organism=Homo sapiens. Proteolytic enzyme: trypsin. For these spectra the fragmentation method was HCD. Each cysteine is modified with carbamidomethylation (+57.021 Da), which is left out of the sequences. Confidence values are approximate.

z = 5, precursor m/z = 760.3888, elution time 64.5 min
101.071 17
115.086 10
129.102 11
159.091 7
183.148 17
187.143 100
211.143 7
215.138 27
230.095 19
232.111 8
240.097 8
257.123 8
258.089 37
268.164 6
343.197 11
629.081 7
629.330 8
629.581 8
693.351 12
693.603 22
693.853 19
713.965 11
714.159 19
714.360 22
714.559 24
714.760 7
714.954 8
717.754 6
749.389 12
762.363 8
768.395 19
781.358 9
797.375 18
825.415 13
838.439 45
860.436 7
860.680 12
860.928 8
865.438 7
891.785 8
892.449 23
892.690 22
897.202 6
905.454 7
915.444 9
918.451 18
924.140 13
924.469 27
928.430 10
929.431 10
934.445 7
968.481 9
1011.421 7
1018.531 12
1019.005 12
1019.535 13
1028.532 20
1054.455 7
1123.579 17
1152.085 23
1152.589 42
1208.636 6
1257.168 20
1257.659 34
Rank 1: TIQQDSNKLPCPLGPLTVWHEEHVLNKNEATTK [fairly confident, 90%]
PTMs: only the fixed ones
Mass error: -3.4 ppm
Neutral mass: 3796.908 Da
Residues the ladder does not order: T1-I2, Q4-K8, L16-V18, W19-L25, N26-K33
Ion assignments:
101.071 17 imm Q
115.086 10 ?
129.102 11 y1-H2O
159.091 7 imm W
183.148 17 internal LP-CO
187.143 100 a2
211.143 7 internal LP
215.138 27 b2
230.095 19 internal PC-CO
232.111 8 ?
240.097 8 ?
257.123 8 internal QQ
258.089 37 internal PC
268.164 6 internal PLG
343.197 11 b3
629.081 7 ?
629.330 8 ?
629.581 8 ?
693.351 12 ?
693.603 22 ?
693.853 19 ?
713.965 11 ?
714.159 19 ?
714.360 22 ?
714.559 24 ?
714.760 7 ?
714.954 8 ?
717.754 6 ?
749.389 12 y19³⁺
762.363 8 ?
768.395 19 y20³⁺
781.358 9 ?
797.375 18 ?
825.415 13 b15²⁺
838.439 45 y22³⁺
860.436 7 ?
860.680 12 ?
860.928 8 ?
865.438 7 ?
891.785 8 y23³⁺
892.449 23 ?
892.690 22 ?
897.202 6 ?
905.454 7 y8
915.444 9 b8
918.451 18 y15²⁺
924.140 13 y24³⁺
924.469 27 y24³⁺ isotope
928.430 10 ?
929.431 10 ?
934.445 7 ?
968.481 9 ?
1011.421 7 ?
1018.531 12 ?
1019.005 12 ?
1019.535 13 ?
1028.532 20 b9
1054.455 7 ?
1123.579 17 y19²⁺
1152.085 23 y20²⁺
1152.589 42 y30³⁺
1208.636 6 y21²⁺
1257.168 20 y22²⁺
1257.659 34 ?